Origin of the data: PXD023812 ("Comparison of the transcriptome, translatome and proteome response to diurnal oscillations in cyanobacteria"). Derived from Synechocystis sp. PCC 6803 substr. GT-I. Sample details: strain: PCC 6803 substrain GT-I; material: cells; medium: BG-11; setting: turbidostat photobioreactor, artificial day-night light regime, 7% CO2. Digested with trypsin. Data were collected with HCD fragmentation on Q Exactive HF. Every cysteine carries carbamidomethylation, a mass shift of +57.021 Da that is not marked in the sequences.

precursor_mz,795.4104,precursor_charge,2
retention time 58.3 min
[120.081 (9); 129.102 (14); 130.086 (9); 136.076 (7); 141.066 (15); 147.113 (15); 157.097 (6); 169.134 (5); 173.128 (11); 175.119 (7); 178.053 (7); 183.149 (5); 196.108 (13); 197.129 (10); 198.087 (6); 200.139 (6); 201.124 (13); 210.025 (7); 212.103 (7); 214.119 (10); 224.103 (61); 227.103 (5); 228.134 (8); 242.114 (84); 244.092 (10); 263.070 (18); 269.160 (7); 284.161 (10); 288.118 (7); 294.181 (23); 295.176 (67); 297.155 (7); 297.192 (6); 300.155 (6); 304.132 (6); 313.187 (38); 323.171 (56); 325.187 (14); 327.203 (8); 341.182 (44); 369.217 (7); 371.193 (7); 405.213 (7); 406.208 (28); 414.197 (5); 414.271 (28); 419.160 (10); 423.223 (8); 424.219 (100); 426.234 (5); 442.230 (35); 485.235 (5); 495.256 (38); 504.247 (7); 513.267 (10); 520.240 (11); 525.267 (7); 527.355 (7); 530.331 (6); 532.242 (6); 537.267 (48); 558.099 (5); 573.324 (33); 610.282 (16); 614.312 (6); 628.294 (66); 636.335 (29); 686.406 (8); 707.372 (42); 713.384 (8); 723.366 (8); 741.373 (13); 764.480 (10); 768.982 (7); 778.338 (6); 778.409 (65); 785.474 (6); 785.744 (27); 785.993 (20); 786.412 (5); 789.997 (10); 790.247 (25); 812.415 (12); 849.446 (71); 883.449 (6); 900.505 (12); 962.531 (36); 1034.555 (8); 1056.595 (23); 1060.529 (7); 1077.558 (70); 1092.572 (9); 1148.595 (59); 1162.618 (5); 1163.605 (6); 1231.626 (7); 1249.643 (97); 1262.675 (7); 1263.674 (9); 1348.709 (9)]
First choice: (+26)-GGTVTADLAAAVNEFK (fairly high, 85%)
Monoisotopic mass: 1588.8097 Da | Mass error: -2.2 ppm | Bond coverage: 14 of 15 | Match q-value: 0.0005 | Protein: Large ribosomal subunit protein uL1 (rplA, P36236) | Protein positions: 143-158 | Protein's organism: Synechocystis sp. | Observed mass: 1588.806 Da | Order taken from the database: G1-G2
Assigned peaks: 120.08 (Imm-F), 129.10 (y1-H2O), 130.09 (y1-NH3), 141.07 (b2), 147.11 (y1), 173.13 (TV-CO internal), 201.12 (TV internal), 214.12 (a3), 224.10 (b3-H2O), 242.11 (b3), 244.09 (NE internal), 288.12 (TAD internal), 294.18 (y2), 300.16 (ADL internal), 313.19 (a4), 323.17 (b4-H2O), 327.20 (LAAA internal), 341.18 (b4), 371.19 (ADLA internal), 405.21 (y3-H2O), 414.20 (AVNE internal), 423.22 (y3), 424.22 (b5-H2O), 442.23 (b5), 495.26 (b6-H2O), 513.27 (b6), 520.24 (y4-NH3), 537.27 (y4), 610.28 (b7-H2O), 628.29 (b7), 636.34 (y5), 707.37 (y6), 713.38 (a8), 723.37 (b8-H2O), 741.37 (b8), 778.41 (y7), 786.41 (parent-H2O(2+)), 812.42 (b9), 849.45 (y8), 883.45 (b10), 962.53 (y9), 1060.53 (y10-NH3), 1077.56 (y10), 1148.60 (y11), 1231.63 (y12-H2O), 1249.64 (y12), 1348.71 (y13)